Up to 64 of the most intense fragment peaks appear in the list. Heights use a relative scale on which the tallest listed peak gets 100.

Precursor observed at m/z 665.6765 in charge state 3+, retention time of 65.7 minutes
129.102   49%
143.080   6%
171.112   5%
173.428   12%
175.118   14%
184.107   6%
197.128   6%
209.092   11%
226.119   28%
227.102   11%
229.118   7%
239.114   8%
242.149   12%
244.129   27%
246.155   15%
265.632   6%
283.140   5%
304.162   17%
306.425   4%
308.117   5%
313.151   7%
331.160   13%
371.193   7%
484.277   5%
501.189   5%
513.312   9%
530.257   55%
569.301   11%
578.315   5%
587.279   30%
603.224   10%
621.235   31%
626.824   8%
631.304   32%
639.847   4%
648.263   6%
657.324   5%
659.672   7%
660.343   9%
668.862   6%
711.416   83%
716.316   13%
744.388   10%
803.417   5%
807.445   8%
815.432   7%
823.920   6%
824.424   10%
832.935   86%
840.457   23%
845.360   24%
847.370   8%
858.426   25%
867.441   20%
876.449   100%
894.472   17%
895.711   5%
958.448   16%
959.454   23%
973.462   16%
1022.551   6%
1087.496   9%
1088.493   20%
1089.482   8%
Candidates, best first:
  DKSPVREPIDNLTPEER [secure]
Mods: none; Elemental formula: C84H139N25O31; Monoisotopic mass: 1994.0069 Da; Explained intensity: 49%; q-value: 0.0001; Source protein: RNA-binding protein 39 (RBM39, Q14498); Observed mass: 1994.008 Da; Residues whose order the peaks leave open: D1-K2, P4-I9, P14-E15
Peak annotations: 175.12 [y1]; 197.13 [int(PV)]; 226.12 [b2-H2O]; 227.10 [b2-NH3]; 229.12 [int(ID)]; 244.13 [b2]; 265.63 [y4(2+)]; 304.16 [y2]; 313.15 [b3-H2O]; 331.16 [b3]; 530.26 [y4]; 569.30 [b10(2+)]; 631.30 [y5]; 659.67 [p-H2O(3+)]; 744.39 [y6]; 823.92 [y14-H2O(2+)]; 824.42 [y14-NH3(2+)]; 832.94 [y14(2+)]; 858.43 [y7]; 867.44 [y15-H2O(2+)]; 876.45 [y15(2+)]; 973.46 [y8]; 1022.55 [b9]
Another precursor seems to contribute: AAVELEEPEDAR [z=2] - 143.08 [b2]; 242.15 [b3]; 246.16 [y2]; 371.19 [b4]; 484.28 [b5]; 587.28 [y5]; 716.32 [y6]; 845.36 [y7]; 958.45 [y8]; 1087.50 [y9]

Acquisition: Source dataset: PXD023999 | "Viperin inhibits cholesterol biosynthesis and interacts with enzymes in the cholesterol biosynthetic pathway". Sample: Homo sapiens. Experimental condition: strain: HEK293T; material: cells; genotype: 3x-FLAG empty vector; treatment: anti-FLAG pull-down; extract: anti-FLAG immunoprecipitation. The peptides result from digestion with trypsin. Acquisition: HCD on Orbitrap Fusion.